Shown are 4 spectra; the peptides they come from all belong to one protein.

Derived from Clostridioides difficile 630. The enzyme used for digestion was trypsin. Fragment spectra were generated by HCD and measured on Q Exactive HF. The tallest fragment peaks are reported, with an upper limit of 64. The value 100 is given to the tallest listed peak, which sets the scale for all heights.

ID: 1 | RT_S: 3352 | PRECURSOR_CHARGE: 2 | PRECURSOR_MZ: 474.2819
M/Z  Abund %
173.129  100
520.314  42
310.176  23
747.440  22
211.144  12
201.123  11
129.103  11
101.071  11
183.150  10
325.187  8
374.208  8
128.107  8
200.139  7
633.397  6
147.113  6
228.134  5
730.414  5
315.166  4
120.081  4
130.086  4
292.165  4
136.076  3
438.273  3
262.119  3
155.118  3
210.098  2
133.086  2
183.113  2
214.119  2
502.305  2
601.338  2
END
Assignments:
147.113  y1+
310.176  y2+
520.314  y4+
633.397  y5+
747.440  y6+
201.123  b2+
315.166  b3+
129.103  y1-H2O+
130.086  y1-NH3+
292.165  y2-H2O+
502.305  y4-H2O+
730.414  y6-NH3+
183.113  b2-H2O+
173.129  a2+
183.150  internal LP-CO
200.139  internal NL-CO
211.144  internal LP
214.119  internal VN
228.134  internal NL
325.187  internal NLP
374.208  internal PIY
438.273  internal NLPI
136.076  Imm-Y
Peptide call: TVNLPIYK [high]

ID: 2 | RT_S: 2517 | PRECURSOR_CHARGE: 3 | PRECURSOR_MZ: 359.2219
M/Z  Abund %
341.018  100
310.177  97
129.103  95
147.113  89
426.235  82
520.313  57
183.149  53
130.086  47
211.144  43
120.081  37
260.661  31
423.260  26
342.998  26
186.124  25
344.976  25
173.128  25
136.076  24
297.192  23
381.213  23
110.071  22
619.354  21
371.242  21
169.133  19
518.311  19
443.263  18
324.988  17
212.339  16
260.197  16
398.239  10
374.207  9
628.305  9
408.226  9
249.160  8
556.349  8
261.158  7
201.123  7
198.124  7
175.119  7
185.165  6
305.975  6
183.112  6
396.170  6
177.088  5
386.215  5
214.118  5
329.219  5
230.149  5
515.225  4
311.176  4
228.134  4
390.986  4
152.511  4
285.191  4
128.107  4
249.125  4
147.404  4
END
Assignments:
147.113  y1+
310.177  y2+
423.260  y3+
520.313  y4+
260.661  y4++
230.149  b2+
329.219  b3+
443.263  b4+
556.349  b5+
129.103  y1-H2O+
130.086  y1-NH3+
426.235  b4-NH3+
374.207  internal PIY
136.076  Imm-Y
Peptide call: KTVNLPIYK [high]

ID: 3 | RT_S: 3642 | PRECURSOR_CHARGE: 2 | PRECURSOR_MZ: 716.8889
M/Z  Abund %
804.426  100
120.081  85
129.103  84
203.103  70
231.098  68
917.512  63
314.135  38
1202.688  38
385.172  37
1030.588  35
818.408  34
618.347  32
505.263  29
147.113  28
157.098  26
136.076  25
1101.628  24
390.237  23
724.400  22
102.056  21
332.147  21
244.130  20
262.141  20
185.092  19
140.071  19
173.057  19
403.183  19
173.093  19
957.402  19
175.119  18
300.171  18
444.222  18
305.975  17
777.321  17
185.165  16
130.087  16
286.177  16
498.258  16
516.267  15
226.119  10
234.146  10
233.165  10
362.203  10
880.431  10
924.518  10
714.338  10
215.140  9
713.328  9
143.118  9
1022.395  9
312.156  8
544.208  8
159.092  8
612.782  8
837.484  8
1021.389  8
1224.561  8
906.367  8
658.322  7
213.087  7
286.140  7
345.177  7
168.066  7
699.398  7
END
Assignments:
147.113  y1+
262.141  y2+
390.237  y3+
505.263  y4+
618.347  y5+
804.426  y6+
917.512  y7+
1030.588  y8+
1101.628  y9+
1202.688  y10+
231.098  b2+
332.147  b3+
403.183  b4+
516.267  b5+
129.103  y1-H2O+
130.087  y1-NH3+
244.130  y2-H2O+
213.087  b2-H2O+
314.135  b3-H2O+
385.172  b4-H2O+
498.258  b5-H2O+
203.103  a2+
173.093  internal TA
286.177  internal TAL
300.171  internal IW
102.056  Imm-E
159.092  Imm-W
Peptide call: TETALIWIDKDK [high]

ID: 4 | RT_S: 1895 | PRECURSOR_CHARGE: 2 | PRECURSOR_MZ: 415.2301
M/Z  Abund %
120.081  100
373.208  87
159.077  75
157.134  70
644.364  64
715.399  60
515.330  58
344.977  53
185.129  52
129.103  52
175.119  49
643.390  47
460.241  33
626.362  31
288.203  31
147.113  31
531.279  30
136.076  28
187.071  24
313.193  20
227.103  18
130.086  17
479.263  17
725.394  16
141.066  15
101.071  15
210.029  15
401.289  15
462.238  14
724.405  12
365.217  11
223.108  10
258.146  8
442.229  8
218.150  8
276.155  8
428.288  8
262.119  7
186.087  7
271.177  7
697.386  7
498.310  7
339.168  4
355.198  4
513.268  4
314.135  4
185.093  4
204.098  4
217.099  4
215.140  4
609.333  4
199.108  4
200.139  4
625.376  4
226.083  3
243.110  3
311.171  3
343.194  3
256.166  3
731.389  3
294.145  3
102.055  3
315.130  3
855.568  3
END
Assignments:
175.119  y1+
288.203  y2+
401.289  y3+
515.330  y4+
643.390  y5+
187.071  b2+
315.130  b3+
271.177  y2-NH3+
626.362  y5-NH3+
159.077  a2+
101.071  Imm-Q
Peptide call: DAQNILR [high]

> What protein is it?
CRISPR-associated Cas3 family helicase (CD630_29780, Q184G8).

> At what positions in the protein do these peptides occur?
TETALIWIDKDK (260-271), DAQNILR (650-656), KTVNLPIYK (716-724), TVNLPIYK (717-724).

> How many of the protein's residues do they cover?
Out of 773 residues, 28; that is 4%.